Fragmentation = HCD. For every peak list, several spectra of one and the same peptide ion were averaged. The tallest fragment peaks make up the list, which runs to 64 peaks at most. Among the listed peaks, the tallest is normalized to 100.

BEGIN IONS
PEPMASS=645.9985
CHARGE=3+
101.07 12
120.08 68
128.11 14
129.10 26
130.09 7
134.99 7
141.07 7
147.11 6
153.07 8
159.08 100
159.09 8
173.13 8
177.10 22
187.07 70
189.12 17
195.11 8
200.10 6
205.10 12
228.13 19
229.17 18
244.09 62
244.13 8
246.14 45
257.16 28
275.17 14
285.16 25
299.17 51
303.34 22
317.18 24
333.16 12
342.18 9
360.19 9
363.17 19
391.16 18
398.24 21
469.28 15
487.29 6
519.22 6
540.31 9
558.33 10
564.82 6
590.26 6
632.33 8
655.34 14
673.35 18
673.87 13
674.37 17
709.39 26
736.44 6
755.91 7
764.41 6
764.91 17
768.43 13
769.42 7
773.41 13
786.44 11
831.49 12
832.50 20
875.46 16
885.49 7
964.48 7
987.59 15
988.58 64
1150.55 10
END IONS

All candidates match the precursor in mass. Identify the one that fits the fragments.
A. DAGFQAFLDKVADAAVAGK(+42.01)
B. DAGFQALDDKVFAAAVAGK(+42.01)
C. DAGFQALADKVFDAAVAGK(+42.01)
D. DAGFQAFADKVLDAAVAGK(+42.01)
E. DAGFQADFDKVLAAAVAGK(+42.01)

D = DAGFQAFADKVLDAAVAGK(+42.01). Match counts for b and y ions: 17 for A, 15 for B, 17 for C, 21 for D and 15 for E.

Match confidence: 99%
Interpreted peaks: 101.07 (Q immonium), 120.08 (F immonium), 159.08 (a(2)), 159.09 (y(3)^2), 177.10 (internal GF-CO), 187.07 (b(2)), 189.12 (y(1)), 200.10 (internal QA), 205.10 (internal GF), 228.13 (y(2)-H2O), 244.09 (b(3)), 244.13 (internal DK), 246.14 (y(2)), 299.17 (y(3)-H2O), 317.18 (y(3)), 333.16 (internal GFQ), 363.17 (a(4)), 391.16 (b(4)), 398.24 (y(4)-H2O), 487.29 (y(5)), 519.22 (b(5)), 558.33 (y(6)), 564.82 (y(11)^2), 590.26 (b(6)), 632.33 (b(12)^2), 655.34 (y(7)-H2O), 673.35 (y(7)), 673.87 (y(13)^2), 674.37 (y(13)^2 iso1), 709.39 (y(14)^2), 764.41 (y(15)-H2O^2), 764.91 (y(15)-NH3^2), 768.43 (y(8)-H2O), 769.42 (y(8)-H2O iso1), 773.41 (y(15)^2), 786.44 (y(8)), 875.46 (y(17)^2), 885.49 (y(9)), 1150.55 (b(11))